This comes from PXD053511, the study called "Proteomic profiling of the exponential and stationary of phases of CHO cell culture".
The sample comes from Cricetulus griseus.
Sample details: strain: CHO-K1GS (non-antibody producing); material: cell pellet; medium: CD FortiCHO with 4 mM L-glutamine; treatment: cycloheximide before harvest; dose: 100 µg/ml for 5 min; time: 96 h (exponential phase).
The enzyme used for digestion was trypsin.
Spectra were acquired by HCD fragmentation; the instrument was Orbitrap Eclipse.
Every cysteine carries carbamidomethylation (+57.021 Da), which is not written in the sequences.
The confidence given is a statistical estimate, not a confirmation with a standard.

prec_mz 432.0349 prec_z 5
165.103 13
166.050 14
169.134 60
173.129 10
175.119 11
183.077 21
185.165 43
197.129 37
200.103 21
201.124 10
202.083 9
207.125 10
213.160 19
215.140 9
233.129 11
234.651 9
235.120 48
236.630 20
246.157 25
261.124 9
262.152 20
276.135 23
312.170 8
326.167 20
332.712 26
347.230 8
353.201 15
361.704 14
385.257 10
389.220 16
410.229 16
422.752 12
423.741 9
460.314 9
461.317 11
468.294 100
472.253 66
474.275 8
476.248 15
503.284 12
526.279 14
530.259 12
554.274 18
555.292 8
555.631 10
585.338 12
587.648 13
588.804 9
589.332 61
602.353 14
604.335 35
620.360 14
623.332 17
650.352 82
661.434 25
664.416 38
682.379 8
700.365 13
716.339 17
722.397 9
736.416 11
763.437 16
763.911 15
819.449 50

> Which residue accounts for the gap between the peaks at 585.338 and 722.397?
That is a gap of 137.059, so it matches histidine (H) (residue mass 137.059).

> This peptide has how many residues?
It has 19 residues.

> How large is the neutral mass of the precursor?
Mass (neutral) 2155.138 Da, computed as (m/z − 1.00728) × 5.

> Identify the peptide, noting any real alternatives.
- AQPVPHYGVPYKPHIPEAR - confident, 99%

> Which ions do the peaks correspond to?
m/z 472.25: y4+
m/z 819.45: y7+
m/z 604.34: y10++
m/z 246.16: y2+
m/z 200.10: b2+
m/z 183.08: b2-NH3+
m/z 236.63: y4++
m/z 554.27: PHYGV internal
m/z 623.33: PYKPH internal
m/z 389.22: PYK internal
m/z 410.23: y7++
m/z 476.25: b5-NH3+
m/z 763.91: y13++
m/z 526.28: YKPH internal
m/z 361.70: y6++
m/z 587.65: y15+++
m/z 585.34: y5+
m/z 175.12: y1+
m/z 736.42: PYKPHI internal
m/z 555.63: y14+++ isotope
m/z 722.40: y6+
m/z 682.38: y12++
m/z 555.29: y14+++
m/z 474.28: y8++

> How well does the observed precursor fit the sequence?
Computed m/z 432.0338, giving +2.5 ppm error.

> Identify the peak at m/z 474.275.
At m/z 474.275: y8++, corresponding to the last 8 residues (KPHIPEAR), charge 2+.